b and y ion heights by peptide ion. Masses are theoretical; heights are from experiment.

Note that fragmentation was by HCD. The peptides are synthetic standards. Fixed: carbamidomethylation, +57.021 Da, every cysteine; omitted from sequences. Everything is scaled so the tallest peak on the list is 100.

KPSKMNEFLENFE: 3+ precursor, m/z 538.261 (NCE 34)
148.060 100 y1+
226.155 8 b2+
295.129 35 y2+
313.187 4 b3+
408.208 4 b7++
441.282 2 b4+
481.742 26 b8++
538.284 56 b9++
572.323 2 b5+
602.805 21 b10++
659.827 24 b11++
733.361 3 b12++
815.408 6 b7+
962.476 11 b8+
1075.560 2 b9+
1204.603 1 b10+

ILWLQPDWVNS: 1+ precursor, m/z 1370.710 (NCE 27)
227.175 3 b2+
413.255 27 b3+
505.241 3 y4+
526.339 15 b4+
654.397 19 b5+
717.320 100 y6+
751.450 2 b6+
845.379 14 y7+
866.477 3 b7+
958.463 3 y8+
1052.556 9 b8+
1144.542 5 y9+
1151.625 10 b9+
1265.668 2 b10+

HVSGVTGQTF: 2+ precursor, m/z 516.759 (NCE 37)
166.086 97 y1+
237.135 100 b2+
267.134 65 y2+
291.156 3 b6++
319.666 2 b7++
324.167 9 b3+
381.188 34 b4+
480.257 72 b5+
581.304 39 b6+
638.326 26 b7+
766.384 33 b8+
867.432 4 b9+

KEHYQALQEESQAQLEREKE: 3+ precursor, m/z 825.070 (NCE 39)
148.060 13 y1+
258.145 31 b2+
276.155 28 y2+
279.637 3 b4++
281.153 3 y4++
343.666 23 b5++
379.185 46 b6++
395.204 50 b3+
405.198 9 y3+
435.727 35 b7++
466.246 7 y7++
499.756 27 b8++
558.267 33 b4+
561.299 70 y4+
564.278 18 b9++
609.310 3 y10++
628.799 8 b10++
672.315 14 b11++
686.326 34 b5+
690.342 65 y5+
757.363 67 b6+
803.426 92 y6+
870.447 68 b7+
931.484 70 y7+
998.505 22 b8+
1002.521 100 y8+
1127.548 13 b9+
1130.580 25 y9+
1217.612 42 y10+
1256.591 4 b10+
1346.655 14 y11+
1475.697 5 y12+

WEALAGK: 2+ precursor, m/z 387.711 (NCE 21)
147.113 5 y1+
204.134 13 y2+
275.171 16 y3+
316.129 32 b2+
387.166 6 b3+
388.255 17 y4+
459.293 100 y5+
588.335 79 y6+

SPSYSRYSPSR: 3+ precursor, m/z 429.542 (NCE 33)
175.119 6 y1+
185.092 8 b2+
359.204 4 y3+
426.720 8 y7++
446.236 3 y4+
508.251 21 y8++
551.767 100 y9++
556.754 6 b10++
600.294 14 y10++
609.299 4 y5+
928.416 1 b8+

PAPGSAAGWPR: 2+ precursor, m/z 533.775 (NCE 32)
169.097 22 b2+
175.119 1 y1+
272.172 7 y2+
449.730 100 y9++
458.251 2 y3+
485.249 5 y10++
515.273 18 y4+
586.310 19 y5+
657.347 12 y6+
744.379 20 y7+
801.400 43 y8+
898.453 73 y9+
969.490 9 y10+

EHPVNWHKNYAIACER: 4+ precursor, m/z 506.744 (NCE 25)
175.119 4 y1+
232.600 1 y3++
267.109 33 b2+
268.118 16 y4++
304.162 5 y2+
324.660 7 y5++
435.876 1 b10+++
459.555 11 b11+++
464.192 38 y3+
497.249 4 b12+++
520.928 1 b13+++
535.229 100 y4+
577.273 2 b5+
586.623 31 y14+++
631.309 3 y10++
632.309 1 y15+++
648.313 45 y5+
653.310 4 b10++
688.828 31 b11++
719.350 3 y6+
724.349 5 y11++
745.370 6 b12++
781.370 4 y12++
996.457 1 y8+

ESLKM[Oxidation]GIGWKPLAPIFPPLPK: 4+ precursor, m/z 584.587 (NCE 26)
244.166 8 y2+
276.181 39 y5++
349.715 18 y6++
357.250 1 y3+
388.205 1 b7++
454.302 16 y4+
454.784 33 y8++
458.261 1 b4+
476.595 2 b13+++
508.946 13 b14+++
551.355 100 y5+
622.329 1 b11++
678.871 3 b12++
698.424 62 y6+
714.389 68 b13++
762.916 3 b14++
775.402 4 b7+
780.969 4 y14++
811.508 6 y7+
819.458 56 b15++
892.992 9 b16++
908.560 6 y8+
1018.503 7 b9+

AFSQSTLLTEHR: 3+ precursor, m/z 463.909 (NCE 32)
156.593 1 y2++
175.119 23 y1+
219.113 29 b2+
271.638 7 y4++
306.145 2 b3+
312.178 41 y2+
328.180 6 y5++
384.722 3 y6++
441.220 23 y3+
478.762 14 y8++
542.268 100 y4+
542.791 2 y9++
586.307 12 y10++
655.352 83 y5+
659.841 2 y11++
768.436 40 y6+
869.484 30 y7+
956.516 83 y8+

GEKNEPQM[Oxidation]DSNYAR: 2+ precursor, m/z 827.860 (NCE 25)
429.209 22 b4+
558.252 67 b5+
610.294 22 y5+
734.828 56 y12++
1045.426 11 b9+
1097.468 100 y9+
1226.511 22 y10+
1340.554 22 y11+

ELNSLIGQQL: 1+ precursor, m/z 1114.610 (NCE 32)
243.134 69 b2+
260.160 48 y2+
357.177 30 b3+
444.209 100 b4+
445.241 11 y4+
557.293 89 b5+
558.325 25 y5+
670.377 20 b6+

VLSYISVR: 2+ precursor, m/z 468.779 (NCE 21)
213.160 37 b2+
300.192 5 b3+
361.219 7 y3+
362.703 2 y6++
419.245 3 y7++
463.255 1 b4+
474.303 11 y4+
637.367 11 y5+
724.399 100 y6+
837.483 9 y7+

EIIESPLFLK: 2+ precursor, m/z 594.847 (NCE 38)
147.113 33 y1+
243.134 100 b2+
260.197 38 y2+
309.205 7 y5++
356.218 4 b3+
407.265 84 y3+
417.242 18 y7++
520.349 15 y4+
530.326 10 y9++
617.402 98 y5+
704.434 90 y6+
833.477 69 y7+
946.561 48 y8+